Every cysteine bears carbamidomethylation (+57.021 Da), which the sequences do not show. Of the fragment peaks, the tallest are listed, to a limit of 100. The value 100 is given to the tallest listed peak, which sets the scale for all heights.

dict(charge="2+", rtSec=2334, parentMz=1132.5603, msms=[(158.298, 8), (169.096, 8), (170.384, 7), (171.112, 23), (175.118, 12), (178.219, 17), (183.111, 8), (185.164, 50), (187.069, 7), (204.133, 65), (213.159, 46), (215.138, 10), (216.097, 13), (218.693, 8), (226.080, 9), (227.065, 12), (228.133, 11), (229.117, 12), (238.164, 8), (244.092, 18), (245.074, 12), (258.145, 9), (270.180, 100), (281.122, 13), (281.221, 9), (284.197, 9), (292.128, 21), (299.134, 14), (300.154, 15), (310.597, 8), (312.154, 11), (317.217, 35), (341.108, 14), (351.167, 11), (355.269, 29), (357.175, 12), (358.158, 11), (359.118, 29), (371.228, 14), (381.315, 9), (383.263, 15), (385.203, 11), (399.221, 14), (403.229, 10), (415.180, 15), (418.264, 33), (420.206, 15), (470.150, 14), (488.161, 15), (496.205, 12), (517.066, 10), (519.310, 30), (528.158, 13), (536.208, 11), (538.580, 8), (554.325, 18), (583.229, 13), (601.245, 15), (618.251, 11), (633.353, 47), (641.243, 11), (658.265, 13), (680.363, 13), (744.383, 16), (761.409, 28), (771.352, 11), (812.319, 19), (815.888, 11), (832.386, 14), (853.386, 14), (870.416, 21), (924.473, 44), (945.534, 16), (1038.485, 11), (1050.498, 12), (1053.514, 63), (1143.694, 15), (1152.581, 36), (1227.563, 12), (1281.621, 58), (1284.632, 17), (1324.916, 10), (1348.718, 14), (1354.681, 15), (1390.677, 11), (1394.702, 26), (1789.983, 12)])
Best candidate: VLGIEDNEIEVEYQNTTIGK
How sure: secure, 99%
Modifications: none
Formula: C98H158N24O37
Calculated mass: 2263.1220 Da
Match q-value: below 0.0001
Precursor neutral mass: 2263.106 Da
Order not fixed by the main ion series: V1-L2, E5-E8, G19-K20
Fragment matches: y2 at 204.133, y3 at 317.217, y4 at 418.264, y5 at 519.310, y6 at 633.353, y7 at 761.409, y8 at 924.473, y9 at 1053.514, y10 at 1152.581, y11 at 1281.621, y12 at 1394.702, b2 at 213.159, b3 at 270.180, b4 at 383.263, b8 at 870.416, y7-NH3 at 744.383, b8-NH3 at 853.386, a2 at 185.164, a4 at 355.269, internal LG at 171.112, internal TI at 215.138, internal NT at 216.097, internal NE-H2O at 226.080, internal ED-H2O at 227.065, internal EV at 229.117, internal NE at 244.092, internal ED at 245.074, internal LGI at 284.197, internal YQ at 292.128, internal GIE at 300.154, internal EDN-H2O at 341.108, internal NEI at 357.175, internal IED at 358.158, internal EDN at 359.118, internal GIED at 415.180, internal EDNE at 488.161

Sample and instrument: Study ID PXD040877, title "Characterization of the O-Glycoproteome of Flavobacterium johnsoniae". Sample species: Flavobacterium johnsoniae UW101. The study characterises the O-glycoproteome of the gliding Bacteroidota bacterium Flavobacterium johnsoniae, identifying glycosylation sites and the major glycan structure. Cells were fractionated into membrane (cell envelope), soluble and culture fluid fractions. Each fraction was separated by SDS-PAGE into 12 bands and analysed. Sample details: strain: UW101; material: soluble fraction; extract: SDS-PAGE gel bands, trypsin digest. Protein cleavage by trypsin. The data come from Orbitrap Fusion Lumos.